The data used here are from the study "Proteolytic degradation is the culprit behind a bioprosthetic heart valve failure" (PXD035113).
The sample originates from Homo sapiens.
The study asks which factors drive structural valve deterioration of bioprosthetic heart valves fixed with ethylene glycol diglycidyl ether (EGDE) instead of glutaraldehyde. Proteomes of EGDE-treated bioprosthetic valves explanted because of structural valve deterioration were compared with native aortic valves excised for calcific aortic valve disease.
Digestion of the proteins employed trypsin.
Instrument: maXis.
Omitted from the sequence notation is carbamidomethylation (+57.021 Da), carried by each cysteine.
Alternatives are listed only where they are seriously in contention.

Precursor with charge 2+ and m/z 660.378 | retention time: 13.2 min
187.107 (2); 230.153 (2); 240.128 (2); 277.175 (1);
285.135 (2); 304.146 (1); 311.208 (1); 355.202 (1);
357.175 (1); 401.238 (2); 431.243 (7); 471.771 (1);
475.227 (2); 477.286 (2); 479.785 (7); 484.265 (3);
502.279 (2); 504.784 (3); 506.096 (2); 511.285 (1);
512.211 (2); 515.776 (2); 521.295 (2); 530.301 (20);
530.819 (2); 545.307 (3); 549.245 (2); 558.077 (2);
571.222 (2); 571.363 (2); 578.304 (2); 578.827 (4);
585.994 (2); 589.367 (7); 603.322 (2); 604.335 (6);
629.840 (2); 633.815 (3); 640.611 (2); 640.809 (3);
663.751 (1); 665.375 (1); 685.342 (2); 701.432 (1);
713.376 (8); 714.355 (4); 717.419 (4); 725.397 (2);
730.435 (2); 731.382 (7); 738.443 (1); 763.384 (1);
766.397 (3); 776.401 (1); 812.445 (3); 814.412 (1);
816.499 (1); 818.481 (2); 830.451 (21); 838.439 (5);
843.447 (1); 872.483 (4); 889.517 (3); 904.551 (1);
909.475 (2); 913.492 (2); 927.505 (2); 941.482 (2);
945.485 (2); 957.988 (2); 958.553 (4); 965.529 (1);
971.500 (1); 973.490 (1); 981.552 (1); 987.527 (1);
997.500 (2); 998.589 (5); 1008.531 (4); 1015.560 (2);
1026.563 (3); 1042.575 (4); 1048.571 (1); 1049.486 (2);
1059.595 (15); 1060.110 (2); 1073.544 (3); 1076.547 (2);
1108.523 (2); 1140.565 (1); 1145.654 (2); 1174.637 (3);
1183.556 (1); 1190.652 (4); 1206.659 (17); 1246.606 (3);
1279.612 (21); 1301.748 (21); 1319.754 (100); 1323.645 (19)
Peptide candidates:
#1 IFTKVQTAHFK, secure, 99%
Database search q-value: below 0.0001
From protein: Complement component C8 alpha chain (C8A, P07357)
Order not shown by the fragments: F10-K11
Fragment matches: 431.243 is y3, 479.785 is y8 2+, 484.265 is y4-H2O, 502.279 is y4, 504.784 is b9-H2O 2+, 521.295 is y9-H2O 2+, 530.301 is y9 2+, 571.363 is b5-H2O, 589.367 is b5, 603.322 is y5, 713.376 is y6-H2O, 714.355 is y6-NH3, 717.419 is b6, 731.382 is y6, 812.445 is y7-H2O, 818.481 is b7, 830.451 is y7, 872.483 is b8-NH3, 889.517 is b8, 958.553 is y8, 1026.563 is b9, 1042.575 is y9-NH3, 1059.595 is y9, 1206.659 is y10, 1319.754 is precursor